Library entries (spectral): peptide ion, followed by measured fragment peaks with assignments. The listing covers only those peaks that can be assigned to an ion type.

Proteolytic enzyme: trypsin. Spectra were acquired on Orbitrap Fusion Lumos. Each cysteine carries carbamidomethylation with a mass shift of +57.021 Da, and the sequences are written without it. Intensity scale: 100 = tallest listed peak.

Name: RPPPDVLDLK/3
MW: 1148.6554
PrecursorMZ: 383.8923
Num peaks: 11
129.102 38 y1-H2O
130.087 22 y1-NH3
147.112 43 y1
254.161 100 b2
260.197 56 y2
310.141 9 int(PPD)
328.185 11 int(DVL)
351.212 11 b3
375.225 21 y3
488.307 28 y4
563.291 86 b5
Match confidence: very high, 99%

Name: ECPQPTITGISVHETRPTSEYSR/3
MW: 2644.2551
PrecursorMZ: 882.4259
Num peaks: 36
175.119 2 y1
181.097 1 int(PT-H2O)
198.124 3 int(PQ-CO)
199.108 2 int(PT)
226.119 10 int(PQ)
272.070 1 b2-H2O
290.081 4 b2
386.150 2 int(CPQ)
425.215 3 y3
839.389 6 y7
1079.513 3 b10-H2O
1096.537 5 y9
1208.555 3 y10-NH3
1345.615 6 y11-NH3
1362.642 3 y11
1444.683 1 y12-NH3
1461.707 2 y12
1531.722 3 b14-H2O
1548.737 6 y13
1661.829 2 y14
1700.822 1 y15-H2O
1701.817 2 y15-NH3
1718.847 11 y15
1801.873 3 y16-H2O
1819.892 23 y16
1914.953 2 y17-H2O
1932.974 11 y17
2016.005 3 y18-H2O
2034.024 11 y18
2113.059 19 y19-H2O
2131.076 100 y19
2241.124 4 y20-H2O
2242.109 8 y20-NH3
2259.131 3 y20
2338.166 4 y21-H2O
2356.187 23 y21
Match confidence: very high, 99%